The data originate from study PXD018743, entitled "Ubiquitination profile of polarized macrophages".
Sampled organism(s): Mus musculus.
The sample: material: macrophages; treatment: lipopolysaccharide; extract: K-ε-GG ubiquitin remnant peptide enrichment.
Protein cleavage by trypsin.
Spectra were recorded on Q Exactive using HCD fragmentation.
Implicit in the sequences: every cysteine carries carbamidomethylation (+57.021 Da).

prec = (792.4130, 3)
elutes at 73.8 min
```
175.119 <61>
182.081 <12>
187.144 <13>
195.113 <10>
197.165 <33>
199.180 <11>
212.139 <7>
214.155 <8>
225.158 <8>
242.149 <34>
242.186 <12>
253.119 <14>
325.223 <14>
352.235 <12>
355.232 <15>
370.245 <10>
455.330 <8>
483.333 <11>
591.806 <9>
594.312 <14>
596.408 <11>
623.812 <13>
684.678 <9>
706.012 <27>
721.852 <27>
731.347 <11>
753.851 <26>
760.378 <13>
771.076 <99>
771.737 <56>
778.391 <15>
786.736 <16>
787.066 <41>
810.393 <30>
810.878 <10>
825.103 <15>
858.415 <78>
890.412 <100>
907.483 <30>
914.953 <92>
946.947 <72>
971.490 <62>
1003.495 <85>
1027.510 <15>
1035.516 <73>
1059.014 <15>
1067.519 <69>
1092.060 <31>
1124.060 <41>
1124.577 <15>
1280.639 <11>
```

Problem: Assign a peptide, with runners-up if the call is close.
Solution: KIQLLCLMEM[+15.9949]TFTRPANHR (prob. 90%); alternatively KIQLLCLM[+15.9949]EMTFTRPANHR (prob. 10%)
The site of the modification is ambiguous.

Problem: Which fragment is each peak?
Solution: {"175.12": "y1", "594.31": "y5", "623.81": "y10(2+)", "753.85": "y12(2+)", "810.39": "y13(2+)", "890.41": "y14(2+)", "946.95": "y15(2+)", "1003.50": "y16(2+)", "1067.52": "y17(2+)", "1124.06": "y18(2+)", "242.19": "b2", "370.25": "b3", "483.33": "b4", "596.41": "b5", "591.81": "y10-CH4SO(2+)", "721.85": "y12-CH4SO(2+)", "778.39": "y13-CH4SO(2+)", "858.42": "y14-CH4SO(2+)", "914.95": "y15-CH4SO(2+)", "971.49": "y16-CH4SO(2+)", "1035.52": "y17-CH4SO(2+)", "1059.01": "y17-NH3(2+)", "225.16": "b2-NH3", "352.24": "b3-H2O", "1092.06": "b18-H2O(2+)", "771.08": "parent-CH4SO(3+)", "786.74": "parent-NH3(3+)", "214.16": "internal-IQ-CO", "242.15": "internal-IQ", "355.23": "internal-IQL", "787.07": "parent-NH3(3+)+i"}

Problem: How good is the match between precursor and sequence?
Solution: Compared with the calculated m/z (792.4097), the error amounts to +4.2 ppm.

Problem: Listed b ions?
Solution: b2, b3, b4 and b5.

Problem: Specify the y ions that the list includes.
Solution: y1, y5, y10, y12, y13, y14, y15, y16, y17 and y18.